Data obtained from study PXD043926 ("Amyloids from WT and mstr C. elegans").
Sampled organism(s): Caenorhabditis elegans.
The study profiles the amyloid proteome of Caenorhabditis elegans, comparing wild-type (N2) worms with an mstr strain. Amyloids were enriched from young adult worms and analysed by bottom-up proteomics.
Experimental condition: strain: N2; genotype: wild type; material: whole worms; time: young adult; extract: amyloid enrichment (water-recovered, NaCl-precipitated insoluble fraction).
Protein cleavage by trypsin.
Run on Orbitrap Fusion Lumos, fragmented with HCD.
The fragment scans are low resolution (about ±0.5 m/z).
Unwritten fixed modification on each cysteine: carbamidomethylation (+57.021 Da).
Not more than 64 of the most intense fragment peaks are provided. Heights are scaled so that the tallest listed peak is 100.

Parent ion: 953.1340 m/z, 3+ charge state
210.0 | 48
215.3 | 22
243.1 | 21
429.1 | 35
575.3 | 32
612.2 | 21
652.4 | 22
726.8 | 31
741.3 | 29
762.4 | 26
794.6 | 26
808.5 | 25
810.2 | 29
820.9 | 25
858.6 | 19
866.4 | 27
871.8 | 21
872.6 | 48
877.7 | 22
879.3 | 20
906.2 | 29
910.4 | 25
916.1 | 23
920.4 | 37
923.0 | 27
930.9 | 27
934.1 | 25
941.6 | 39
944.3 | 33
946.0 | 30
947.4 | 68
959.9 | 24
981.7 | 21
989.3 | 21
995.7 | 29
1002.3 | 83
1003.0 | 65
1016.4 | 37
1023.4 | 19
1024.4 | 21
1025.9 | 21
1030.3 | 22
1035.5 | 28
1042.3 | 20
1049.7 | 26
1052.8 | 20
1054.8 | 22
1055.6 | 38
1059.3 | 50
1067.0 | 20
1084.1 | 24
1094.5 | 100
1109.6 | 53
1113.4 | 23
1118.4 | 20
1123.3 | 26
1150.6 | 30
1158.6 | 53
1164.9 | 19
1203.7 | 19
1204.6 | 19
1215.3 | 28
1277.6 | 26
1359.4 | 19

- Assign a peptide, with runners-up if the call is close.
  LEGEIQAIHADLDETLNEYKAAEER (secure, 99%)

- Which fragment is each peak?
    1094.5 y19(2+)
  1002.3 y17(2+)
  947.4 parent-H2O(3+)
  1158.6 y20(2+)
  1109.6 y9
  1059.3 y18(2+)
  872.6 y23(3+)
  429.1 b4
  575.3 y5
  726.8 y12(2+)
  741.3 b7
  995.7 y8
  1215.3 y21(2+)
  866.4 y7
  923.0 b17-H2O(2+)
  1277.6 b23(2+)
  934.1 y16(2+)
  215.3 b4(2+) or a2
  652.4 b6-H2O
  243.1 b2

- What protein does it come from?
  Myosin-4 (unc-54, P02566), residues 1739 to 1763.